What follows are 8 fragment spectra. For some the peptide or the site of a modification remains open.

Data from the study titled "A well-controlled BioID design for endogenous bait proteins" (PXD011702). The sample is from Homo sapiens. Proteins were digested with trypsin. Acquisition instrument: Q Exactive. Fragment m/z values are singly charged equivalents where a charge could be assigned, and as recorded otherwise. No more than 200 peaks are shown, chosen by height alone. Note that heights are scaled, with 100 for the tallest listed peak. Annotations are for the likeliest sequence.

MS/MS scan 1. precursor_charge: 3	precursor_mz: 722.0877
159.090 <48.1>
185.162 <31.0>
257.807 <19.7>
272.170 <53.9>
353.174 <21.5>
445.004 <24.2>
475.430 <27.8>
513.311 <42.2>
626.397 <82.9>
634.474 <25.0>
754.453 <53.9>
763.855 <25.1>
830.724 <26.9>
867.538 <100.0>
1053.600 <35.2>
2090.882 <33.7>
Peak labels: 272.170 -> y2 +PR, 513.311 -> y4 +QI, 626.397 -> y5 +L, 754.453 -> y6 +Q, 867.538 -> y7 +L, 185.162 -> a2, 159.090 -> immonium W
Best hit: VIEQLNLVTTWLQLQIPR
Probability: 90%

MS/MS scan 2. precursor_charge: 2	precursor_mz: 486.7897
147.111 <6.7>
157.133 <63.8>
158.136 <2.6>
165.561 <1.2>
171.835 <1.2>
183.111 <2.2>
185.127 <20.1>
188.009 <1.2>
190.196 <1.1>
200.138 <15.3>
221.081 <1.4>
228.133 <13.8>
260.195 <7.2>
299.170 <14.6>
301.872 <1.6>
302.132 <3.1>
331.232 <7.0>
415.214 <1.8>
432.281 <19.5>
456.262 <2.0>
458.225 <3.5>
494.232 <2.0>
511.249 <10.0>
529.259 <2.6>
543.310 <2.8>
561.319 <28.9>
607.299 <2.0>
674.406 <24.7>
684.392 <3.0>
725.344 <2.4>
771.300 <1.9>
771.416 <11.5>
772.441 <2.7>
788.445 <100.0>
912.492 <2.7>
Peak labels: 147.111 -> y1 +K, 260.195 -> y2 +I, 331.232 -> y3 +A, 432.281 -> y4 +T, 561.319 -> y5 +E, 674.406 -> y6 +I, 788.445 -> y7 +N, 185.127 -> b2 +AL, 299.170 -> b3 +N, 543.310 -> y5-H2O, 771.416 -> y7-NH3, 157.133 -> a2, 200.138 -> int(LN-CO), 228.133 -> int(LN), 302.132 -> int(ETA), 415.214 -> int(IETA), 458.225 -> int(NIET), 158.136 -> a2 isotope
Best hit: ALNIETAIK
Probability: 99%

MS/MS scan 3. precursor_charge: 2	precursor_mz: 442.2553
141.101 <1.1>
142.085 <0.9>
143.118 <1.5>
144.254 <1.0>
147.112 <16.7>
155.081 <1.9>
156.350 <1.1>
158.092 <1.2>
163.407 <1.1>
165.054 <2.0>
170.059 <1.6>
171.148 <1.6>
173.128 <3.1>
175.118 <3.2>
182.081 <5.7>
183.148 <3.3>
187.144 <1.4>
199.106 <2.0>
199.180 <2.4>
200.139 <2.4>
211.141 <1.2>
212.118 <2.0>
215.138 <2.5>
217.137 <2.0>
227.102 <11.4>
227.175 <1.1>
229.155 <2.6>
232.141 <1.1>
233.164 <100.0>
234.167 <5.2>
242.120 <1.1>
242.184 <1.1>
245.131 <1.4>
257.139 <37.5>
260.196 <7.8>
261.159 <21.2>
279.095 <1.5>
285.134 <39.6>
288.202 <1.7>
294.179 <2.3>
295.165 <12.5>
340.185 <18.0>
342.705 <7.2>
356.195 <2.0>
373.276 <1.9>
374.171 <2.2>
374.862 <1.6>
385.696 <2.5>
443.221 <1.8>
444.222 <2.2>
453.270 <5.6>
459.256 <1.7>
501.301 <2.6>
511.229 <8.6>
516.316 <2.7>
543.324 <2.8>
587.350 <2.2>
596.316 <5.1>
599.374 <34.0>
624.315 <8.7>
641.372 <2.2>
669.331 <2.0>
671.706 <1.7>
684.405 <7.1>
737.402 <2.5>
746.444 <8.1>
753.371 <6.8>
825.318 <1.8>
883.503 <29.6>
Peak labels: 147.112 -> y1 +K, 260.196 -> y2 +L, 373.276 -> y3 +I, 599.374 -> y5 +PE, 746.444 -> y6 +F, 285.134 -> b2 +HF, 511.229 -> b4 +PE, 624.315 -> b5 +I, 737.402 -> b6 +L, 242.184 -> y2-H2O, 257.139 -> a2, 596.316 -> a5, 883.503 -> prec, 340.185 -> int(PEI), 374.171 -> int(FPE), 453.270 -> int(PEIL)
Best hit: HFPEILK
Probability: 90%

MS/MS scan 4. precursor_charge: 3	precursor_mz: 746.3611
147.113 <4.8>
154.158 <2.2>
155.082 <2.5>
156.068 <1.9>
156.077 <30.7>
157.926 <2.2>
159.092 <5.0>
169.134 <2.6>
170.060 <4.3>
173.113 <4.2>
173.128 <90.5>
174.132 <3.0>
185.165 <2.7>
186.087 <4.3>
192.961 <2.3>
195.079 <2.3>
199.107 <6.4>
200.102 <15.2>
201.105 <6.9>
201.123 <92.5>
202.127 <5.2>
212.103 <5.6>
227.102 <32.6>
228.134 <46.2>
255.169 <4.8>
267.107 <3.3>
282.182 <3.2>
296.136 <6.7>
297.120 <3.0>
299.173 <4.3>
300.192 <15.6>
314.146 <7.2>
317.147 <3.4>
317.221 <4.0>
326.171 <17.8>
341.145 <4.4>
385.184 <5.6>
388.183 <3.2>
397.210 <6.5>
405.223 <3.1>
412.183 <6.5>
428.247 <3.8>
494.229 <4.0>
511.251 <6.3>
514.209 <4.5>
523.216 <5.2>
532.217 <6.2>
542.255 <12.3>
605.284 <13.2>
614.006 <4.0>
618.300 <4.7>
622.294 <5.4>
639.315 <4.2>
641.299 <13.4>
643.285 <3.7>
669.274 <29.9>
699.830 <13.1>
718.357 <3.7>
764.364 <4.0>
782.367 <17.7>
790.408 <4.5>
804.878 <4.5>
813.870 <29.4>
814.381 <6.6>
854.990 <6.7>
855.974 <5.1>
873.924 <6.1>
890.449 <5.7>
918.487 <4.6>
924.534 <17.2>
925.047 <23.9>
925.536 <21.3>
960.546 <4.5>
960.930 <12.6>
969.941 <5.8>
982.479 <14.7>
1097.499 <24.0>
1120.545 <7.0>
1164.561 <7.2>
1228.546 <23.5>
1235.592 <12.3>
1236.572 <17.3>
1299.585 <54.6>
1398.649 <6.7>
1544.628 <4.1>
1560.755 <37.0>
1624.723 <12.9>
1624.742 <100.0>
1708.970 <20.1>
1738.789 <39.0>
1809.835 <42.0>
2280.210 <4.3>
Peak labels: 156.077 -> y1 +H, 385.184 -> y3 +TQ, 532.217 -> y4 +M(ox), 669.274 -> y5 +H, 782.367 -> y6 +I, 982.479 -> y8 +SI, 1097.499 -> y9 +D, 1228.546 -> y10 +M, 1299.585 -> y11 +A, 1398.649 -> y12 +V, 699.830 -> y12^2, 1624.742 -> y14 +PE, 1738.789 -> y15 +N, 1809.835 -> y16 +A, 201.123 -> b2 +SL, 300.192 -> b3 +V, 428.247 -> b4 +Q, 267.107 -> y2-NH3, 514.209 -> y4-H2O, 641.299 -> y11-H2O^2, 1560.755 -> y14-CH4SO, 960.930 -> y17-NH3^2, 282.182 -> b3-H2O, 173.128 -> a2, 186.087 -> int(AN), 199.107 -> int(PE-CO), 200.102 -> int(QA), 212.103 -> int(NP), 227.102 -> int(PE), 228.134 -> int(VQ), 299.173 -> int(VQA), 314.146 -> int(QAN), 326.171 -> int(PEV), 341.145 -> int(NPE), 397.210 -> int(PEVA), 412.183 -> int(ANPE), 174.132 -> a2 isotope, 202.127 -> b2 isotope
Best hit: SLVQANPEVAMDSIIHM(ox)TQH
Probability: 99%

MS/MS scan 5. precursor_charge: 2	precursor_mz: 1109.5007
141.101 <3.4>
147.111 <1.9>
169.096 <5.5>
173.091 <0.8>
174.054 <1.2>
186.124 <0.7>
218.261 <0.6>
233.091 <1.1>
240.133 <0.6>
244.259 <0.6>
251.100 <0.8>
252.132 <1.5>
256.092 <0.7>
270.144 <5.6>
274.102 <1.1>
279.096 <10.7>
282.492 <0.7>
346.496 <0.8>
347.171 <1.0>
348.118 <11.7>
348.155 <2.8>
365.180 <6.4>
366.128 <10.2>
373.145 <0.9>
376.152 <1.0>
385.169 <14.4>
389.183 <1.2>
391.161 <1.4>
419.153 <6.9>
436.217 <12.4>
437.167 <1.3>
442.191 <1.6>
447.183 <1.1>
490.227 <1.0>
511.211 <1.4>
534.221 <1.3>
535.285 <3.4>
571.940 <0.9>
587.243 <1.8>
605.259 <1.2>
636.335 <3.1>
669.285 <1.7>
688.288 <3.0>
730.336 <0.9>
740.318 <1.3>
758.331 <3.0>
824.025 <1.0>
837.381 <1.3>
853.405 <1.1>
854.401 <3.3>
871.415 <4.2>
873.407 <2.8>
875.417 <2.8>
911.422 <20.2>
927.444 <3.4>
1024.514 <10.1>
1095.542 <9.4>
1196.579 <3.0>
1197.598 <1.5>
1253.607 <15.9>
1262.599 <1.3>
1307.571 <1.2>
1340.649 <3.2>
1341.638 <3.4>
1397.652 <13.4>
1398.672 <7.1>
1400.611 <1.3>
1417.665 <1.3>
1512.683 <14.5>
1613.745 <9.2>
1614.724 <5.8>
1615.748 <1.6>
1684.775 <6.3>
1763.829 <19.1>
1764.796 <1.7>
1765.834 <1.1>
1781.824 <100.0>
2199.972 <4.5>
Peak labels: none
Best hit: unknown

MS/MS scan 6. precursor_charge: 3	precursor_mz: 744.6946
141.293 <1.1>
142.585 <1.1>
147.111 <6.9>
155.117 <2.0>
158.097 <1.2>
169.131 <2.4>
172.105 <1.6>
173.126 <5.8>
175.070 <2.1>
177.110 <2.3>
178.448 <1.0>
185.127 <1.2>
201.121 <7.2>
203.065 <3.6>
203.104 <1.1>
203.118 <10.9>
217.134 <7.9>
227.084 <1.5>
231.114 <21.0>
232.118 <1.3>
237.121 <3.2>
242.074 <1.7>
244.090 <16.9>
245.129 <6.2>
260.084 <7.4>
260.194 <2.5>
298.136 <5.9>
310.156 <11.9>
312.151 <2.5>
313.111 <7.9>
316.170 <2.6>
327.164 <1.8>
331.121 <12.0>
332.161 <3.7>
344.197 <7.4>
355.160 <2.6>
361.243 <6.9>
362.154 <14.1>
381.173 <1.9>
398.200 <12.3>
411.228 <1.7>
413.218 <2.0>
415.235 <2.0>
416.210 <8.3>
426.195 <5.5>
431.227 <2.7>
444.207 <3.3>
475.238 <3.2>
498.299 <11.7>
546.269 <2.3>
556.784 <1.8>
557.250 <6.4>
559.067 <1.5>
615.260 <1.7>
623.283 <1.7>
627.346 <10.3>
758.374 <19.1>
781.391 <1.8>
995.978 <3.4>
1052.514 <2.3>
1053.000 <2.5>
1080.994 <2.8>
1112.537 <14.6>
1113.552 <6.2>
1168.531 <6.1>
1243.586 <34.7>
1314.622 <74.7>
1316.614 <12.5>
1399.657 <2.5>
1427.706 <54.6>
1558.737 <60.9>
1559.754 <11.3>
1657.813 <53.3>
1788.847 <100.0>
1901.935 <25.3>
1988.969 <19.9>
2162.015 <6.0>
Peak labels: 147.111 -> y1 +K, 260.194 -> y2 +I, 361.243 -> y3 +T, 498.299 -> y4 +H, 627.346 -> y5 +E, 758.374 -> y6 +M, 1112.537 -> y7 +K(bio), 556.784 -> y7^2, 1243.586 -> y8 +M, 1314.622 -> y9 +A, 1427.706 -> y10 +I, 1558.737 -> y11 +M, 1657.813 -> y12 +V, 1788.847 -> y13 +M, 1901.935 -> y14 +L, 1988.969 -> y15 +S, 1052.514 -> y16^2 +D, 244.090 -> b3 +AGD, 331.121 -> b4 +S, 444.207 -> b5 +L, 313.111 -> b4-H2O, 426.195 -> b5-H2O, 416.210 -> a5, 173.126 -> int(SL-CO), 175.070 -> int(DS-CO), 185.127 -> int(IA), 201.121 -> int(SL), 203.065 -> int(DS), 203.118 -> int(MV-CO), 217.134 -> int(LM-CO), 231.114 -> int(MV), 242.074 -> int(GDS-H2O), 245.129 -> int(LM), 260.084 -> int(GDS), 332.161 -> int(SLM), 344.197 -> int(LMV), 362.154 -> int(MVM), 415.235 -> int(VMIA), 431.227 -> int(SLMV), 475.238 -> int(LMVM), 557.250 -> int(AMK(bio)), 615.260 -> int(K(bio)ME), 232.118 -> int(MV) isotope
Best hit: AGDSLMVMIAMK(bio)MEHTIK
Probability: 90%

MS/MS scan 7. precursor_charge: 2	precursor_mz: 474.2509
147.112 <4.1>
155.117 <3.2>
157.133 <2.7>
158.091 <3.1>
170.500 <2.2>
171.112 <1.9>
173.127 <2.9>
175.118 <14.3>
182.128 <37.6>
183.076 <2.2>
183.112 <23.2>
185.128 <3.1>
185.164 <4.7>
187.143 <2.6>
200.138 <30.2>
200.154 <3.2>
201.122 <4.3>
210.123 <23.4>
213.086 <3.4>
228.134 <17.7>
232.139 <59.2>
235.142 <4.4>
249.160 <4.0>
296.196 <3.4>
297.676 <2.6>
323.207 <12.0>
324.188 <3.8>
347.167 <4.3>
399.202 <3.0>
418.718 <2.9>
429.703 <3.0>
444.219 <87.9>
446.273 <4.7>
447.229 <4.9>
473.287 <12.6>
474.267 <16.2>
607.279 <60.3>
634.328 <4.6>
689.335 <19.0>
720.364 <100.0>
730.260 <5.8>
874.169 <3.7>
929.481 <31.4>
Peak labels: 175.118 -> y1 +R, 232.139 -> y2 +G, 347.167 -> y3 +D, 444.219 -> y4 +P, 607.279 -> y5 +Y, 720.364 -> y6 +I, 228.134 -> b2 +QV, 158.091 -> y1-NH3, 210.123 -> b2-H2O, 323.207 -> b3-H2O, 324.188 -> b3-NH3, 200.138 -> a2, 213.086 -> int(PD)
Best hit: QVIYPDGR
Probability: 99%

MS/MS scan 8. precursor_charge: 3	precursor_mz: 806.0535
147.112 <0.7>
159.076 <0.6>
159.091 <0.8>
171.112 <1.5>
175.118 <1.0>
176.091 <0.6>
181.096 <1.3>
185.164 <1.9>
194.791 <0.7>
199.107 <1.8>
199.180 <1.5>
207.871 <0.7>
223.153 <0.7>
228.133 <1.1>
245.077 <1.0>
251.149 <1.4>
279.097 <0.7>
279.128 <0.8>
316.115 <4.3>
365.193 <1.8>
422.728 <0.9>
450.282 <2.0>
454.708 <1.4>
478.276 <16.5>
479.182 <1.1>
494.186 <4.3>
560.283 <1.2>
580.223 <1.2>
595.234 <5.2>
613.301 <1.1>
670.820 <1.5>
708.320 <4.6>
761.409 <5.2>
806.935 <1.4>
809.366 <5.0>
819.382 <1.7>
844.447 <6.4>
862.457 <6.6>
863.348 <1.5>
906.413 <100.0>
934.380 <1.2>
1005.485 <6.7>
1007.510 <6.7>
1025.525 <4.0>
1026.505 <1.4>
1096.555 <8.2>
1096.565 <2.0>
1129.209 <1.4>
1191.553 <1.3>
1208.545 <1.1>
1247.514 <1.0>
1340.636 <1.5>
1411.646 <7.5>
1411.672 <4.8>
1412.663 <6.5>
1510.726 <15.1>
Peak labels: 175.118 -> y1 +R, 494.186 -> y3 +PC[+119.0041], 595.234 -> y4 +T, 708.320 -> y5 +L, 809.366 -> y6 +T, 906.413 -> y7 +P, 1005.485 -> y8 +V, 1191.553 -> y10 +DA, 251.149 -> b2 +HL, 365.193 -> b4 +GG, 478.276 -> b5 +I, 761.409 -> b7 +PW, 862.457 -> b8 +T, 1025.525 -> b9 +Y, 1096.555 -> b10 +A, 613.301 -> b11^2 +E, 1340.636 -> b12 +D, 670.820 -> b12^2, 1411.672 -> b13 +A, 1510.726 -> b14 +V, 819.382 -> y14-H2O^2, 844.447 -> b8-H2O, 422.728 -> b8-H2O^2, 1007.510 -> b9-H2O, 223.153 -> a2, 450.282 -> a5, 171.112 -> int(LG), 181.096 -> int(PT-H2O), 199.107 -> int(PT), 228.133 -> int(LGG), 245.077 -> int(ED), 316.115 -> int(AED), 159.091 -> immonium W
Best hit: HLGGIPWTYAEDAVPTLTPC[+119.0041]R
Probability: 40%